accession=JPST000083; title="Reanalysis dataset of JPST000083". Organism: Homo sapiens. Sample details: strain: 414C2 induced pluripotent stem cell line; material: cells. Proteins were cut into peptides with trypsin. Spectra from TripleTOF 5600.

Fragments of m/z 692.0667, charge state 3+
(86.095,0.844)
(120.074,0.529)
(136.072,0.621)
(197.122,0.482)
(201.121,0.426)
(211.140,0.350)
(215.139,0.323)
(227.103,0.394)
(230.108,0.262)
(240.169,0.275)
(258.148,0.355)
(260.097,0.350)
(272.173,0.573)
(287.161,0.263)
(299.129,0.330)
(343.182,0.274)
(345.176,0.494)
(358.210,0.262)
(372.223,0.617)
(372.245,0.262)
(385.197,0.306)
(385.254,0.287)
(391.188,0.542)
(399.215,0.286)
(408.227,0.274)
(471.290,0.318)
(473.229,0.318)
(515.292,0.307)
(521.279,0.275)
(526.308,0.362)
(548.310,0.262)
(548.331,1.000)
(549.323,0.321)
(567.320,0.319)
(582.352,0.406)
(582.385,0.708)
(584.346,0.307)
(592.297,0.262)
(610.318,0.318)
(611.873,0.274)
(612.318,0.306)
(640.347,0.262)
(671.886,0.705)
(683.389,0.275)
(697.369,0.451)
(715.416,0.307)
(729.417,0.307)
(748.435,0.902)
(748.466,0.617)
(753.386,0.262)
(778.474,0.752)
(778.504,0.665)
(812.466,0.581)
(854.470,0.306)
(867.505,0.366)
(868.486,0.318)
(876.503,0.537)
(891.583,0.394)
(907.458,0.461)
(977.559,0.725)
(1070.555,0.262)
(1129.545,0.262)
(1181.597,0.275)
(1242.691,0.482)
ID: VSITFDPFLYLPVPLPQK
Conf.: high, 90%
PTMs: none; Calculated monoisotopic mass: 2073.1551 Da; Intensity explained: 15%; Protein's organism: Homo sapiens; Observed mass: 2073.178 Da
Identified fragments:
372.223	y3
582.352	y5
778.474	y7
891.583	y8
548.310	b5
907.458	b8
258.148	y2-NH3
86.095	imm L/I